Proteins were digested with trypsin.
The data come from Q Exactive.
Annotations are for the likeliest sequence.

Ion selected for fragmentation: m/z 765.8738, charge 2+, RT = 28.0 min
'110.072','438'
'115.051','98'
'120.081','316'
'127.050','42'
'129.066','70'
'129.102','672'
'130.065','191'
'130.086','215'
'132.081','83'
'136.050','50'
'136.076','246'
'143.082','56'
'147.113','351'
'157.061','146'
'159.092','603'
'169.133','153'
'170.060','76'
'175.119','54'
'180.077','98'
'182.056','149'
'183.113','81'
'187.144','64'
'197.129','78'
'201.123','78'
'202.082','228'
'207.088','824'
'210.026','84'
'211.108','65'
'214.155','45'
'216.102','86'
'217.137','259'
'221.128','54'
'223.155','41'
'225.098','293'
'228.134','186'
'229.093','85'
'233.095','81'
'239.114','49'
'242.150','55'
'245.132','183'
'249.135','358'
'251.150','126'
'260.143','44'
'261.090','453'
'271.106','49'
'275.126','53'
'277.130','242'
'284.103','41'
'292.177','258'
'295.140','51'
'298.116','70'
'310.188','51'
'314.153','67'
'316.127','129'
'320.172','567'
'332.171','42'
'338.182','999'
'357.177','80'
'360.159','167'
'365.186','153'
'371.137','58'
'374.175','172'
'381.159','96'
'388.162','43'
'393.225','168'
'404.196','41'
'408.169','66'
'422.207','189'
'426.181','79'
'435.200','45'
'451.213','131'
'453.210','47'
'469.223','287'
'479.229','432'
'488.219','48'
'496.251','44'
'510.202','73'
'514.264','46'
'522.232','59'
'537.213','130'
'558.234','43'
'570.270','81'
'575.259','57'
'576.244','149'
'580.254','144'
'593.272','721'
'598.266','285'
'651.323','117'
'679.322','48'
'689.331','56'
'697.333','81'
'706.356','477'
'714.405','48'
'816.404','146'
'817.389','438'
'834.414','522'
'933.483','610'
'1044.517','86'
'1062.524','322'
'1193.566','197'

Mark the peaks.
110.07 is imm. H | 115.05 is internal GG | 129.10 is y1-H2O | 130.09 is y1-NH3 | 147.11 is y1 | 202.08 is internal GGS | 207.09 is b2-H2O | 214.16 is internal QI-CO | 217.14 is internal IM-CO | 225.10 is b2 | 228.13 is internal VQ | 229.09 is internal NGG | 233.10 is internal ME-CO | 242.15 is internal QI | 245.13 is internal IM | 260.14 is y2-H2O | 261.09 is internal ME | 310.19 is a3 | 316.13 is internal NGGS | 320.17 is b3-H2O | 338.18 is b3 | 357.18 is internal EVQ | 360.16 is internal MEV | 365.19 is y3 | 374.18 is internal IME | 404.20 is y4-H2O | 422.21 is y4 | 451.21 is b4-H2O | 469.22 is b4 | 479.23 is y5 | 488.22 is internal MEVQ | 570.27 is a5 | 575.26 is y6-H2O | 576.24 is y6-NH3 | 580.25 is b5-H2O | 593.27 is y6 | 598.27 is b5 | 679.32 is b6-H2O | 689.33 is y7-NH3 | 697.33 is b6 | 706.36 is y7 | 816.40 is y8-H2O | 817.39 is y8-NH3 | 834.41 is y8 | 933.48 is y9 | 1044.52 is y10-H2O | 1062.52 is y10 | 1193.57 is y11

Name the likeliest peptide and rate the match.
1) AH(+15.99)IMEVQINGGSMK 99%

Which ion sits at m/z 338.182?
m/z 338.182 is due to b3, that is, the first 3 residues (AHI), charge 1+.